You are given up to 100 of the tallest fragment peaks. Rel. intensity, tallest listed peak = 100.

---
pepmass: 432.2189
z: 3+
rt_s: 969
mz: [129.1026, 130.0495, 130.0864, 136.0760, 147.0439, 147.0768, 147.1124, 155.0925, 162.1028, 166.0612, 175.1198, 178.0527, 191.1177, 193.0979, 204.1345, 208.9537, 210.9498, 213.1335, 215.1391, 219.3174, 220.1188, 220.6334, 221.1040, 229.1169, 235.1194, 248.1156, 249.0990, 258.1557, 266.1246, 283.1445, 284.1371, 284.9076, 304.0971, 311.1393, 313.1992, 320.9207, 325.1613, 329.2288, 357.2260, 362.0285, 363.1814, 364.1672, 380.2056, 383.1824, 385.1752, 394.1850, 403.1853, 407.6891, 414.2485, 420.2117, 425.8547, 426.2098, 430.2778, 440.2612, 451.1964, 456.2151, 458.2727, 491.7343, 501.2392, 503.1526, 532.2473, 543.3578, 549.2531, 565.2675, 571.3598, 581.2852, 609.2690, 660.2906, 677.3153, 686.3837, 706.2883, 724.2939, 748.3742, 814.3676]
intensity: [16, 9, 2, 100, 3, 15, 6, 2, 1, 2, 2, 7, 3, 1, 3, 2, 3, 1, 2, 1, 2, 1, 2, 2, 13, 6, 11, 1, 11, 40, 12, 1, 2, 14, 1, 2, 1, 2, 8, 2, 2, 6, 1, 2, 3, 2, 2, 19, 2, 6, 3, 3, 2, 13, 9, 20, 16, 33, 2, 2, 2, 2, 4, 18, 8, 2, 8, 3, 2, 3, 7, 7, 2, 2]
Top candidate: RTVTLDGTSC[Carbamidomethyl]GK
Match confidence: high, 99%
PTMs: carbamidomethylation on C10
Calculated monoisotopic mass: 1293.6347 Da
Share of listed intensity explained: 23%
Bonds covered: 9 of 11
From protein: Uncharacterized protein (rsc12, Q54Y53)
Species: Dictyostelium discoideum
Specificity: one end was not made by the enzyme
Residues whose order the peaks leave open: R1-T2, G7-T8
Assigned peaks:
y1-18 129.1026
y1-17 130.0864
y1 147.1124
y2 204.1345
b4-18^2 220.6334
b2 258.1557
a3 329.2288
b3 357.2260
y3 364.1672
parent-18^3 426.2098
a4 430.2778
b4-18 440.2612
y4 451.1964
b4 458.2727
a5 543.3578
b5 571.3598
y6 609.2690
b6 686.3837
y7-18 706.2883
y7 724.2939

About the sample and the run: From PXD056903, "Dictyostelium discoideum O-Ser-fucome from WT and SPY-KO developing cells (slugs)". Origin (species): Dictyostelium discoideum. Proteins were subjected to digestion with trypsin. Recorded with HCD fragmentation (instrument: Q Exactive Plus).